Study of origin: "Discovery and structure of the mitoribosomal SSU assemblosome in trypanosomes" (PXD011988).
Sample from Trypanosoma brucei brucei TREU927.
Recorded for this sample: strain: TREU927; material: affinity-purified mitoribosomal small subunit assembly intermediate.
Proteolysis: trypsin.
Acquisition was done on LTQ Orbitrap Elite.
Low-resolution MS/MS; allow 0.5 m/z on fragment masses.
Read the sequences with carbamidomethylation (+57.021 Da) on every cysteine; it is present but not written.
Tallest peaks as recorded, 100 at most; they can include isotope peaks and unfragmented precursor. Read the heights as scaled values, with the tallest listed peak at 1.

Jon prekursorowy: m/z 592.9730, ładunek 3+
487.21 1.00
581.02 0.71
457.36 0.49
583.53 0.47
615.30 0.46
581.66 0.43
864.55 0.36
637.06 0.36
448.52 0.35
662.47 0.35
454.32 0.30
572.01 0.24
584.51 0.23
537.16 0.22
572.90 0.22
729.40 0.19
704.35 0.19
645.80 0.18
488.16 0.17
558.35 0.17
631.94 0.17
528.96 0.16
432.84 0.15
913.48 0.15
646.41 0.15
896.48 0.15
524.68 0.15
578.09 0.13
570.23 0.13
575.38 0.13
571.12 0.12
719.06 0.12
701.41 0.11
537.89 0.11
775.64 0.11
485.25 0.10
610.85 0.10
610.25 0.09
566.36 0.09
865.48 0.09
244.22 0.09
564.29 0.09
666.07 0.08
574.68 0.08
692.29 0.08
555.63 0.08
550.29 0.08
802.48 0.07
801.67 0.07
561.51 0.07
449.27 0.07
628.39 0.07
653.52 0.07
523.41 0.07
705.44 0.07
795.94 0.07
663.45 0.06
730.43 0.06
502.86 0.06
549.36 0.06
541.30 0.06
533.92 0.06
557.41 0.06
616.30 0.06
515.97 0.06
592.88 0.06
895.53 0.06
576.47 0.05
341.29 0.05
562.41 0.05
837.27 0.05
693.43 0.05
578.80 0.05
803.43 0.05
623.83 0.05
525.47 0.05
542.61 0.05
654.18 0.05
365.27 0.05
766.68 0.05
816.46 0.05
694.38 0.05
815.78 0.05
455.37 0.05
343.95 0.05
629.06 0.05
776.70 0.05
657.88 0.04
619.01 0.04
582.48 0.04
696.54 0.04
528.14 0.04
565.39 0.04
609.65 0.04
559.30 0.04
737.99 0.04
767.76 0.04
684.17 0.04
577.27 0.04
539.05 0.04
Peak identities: y4++ (244.22), b3+ (341.29), b7++ (432.84), b4+ (454.32), b4+ M+1 (455.37), y9++ (457.36), y4+ (487.21), y4+ M+1 (488.16), b5-H2O+ (523.41), b9++ (524.68), y10++ (537.16), y5+ (558.35), y5+ M+1 (559.30), b10++ (581.66), y6+ (615.30), y6+ M+1 (616.30), b12-H2O++ (637.06), b12++ (645.80), y12++ (662.47), b6+ (704.35), b6+ M+1 (705.44), y13++ (719.06), y7+ (729.40), y7+ M+1 (730.43), y14++ (775.64), b7+ (864.55), b7+ M+1 (865.48), y9-NH3+ (896.48), y9+ (913.48)
ID: KVIISYCPSNGAPNTR (99%)
Formula: C76H125N23O24S
Mass error: -0.9 ppm
Matched intensity: 48%
Bonds covered: 9 of 15
Protein: Large ribosomal subunit protein mL43 (Tb04.3I12.430, Q583E5)
Protein positions: 11-26
Precursor neutral mass: 1775.897 Da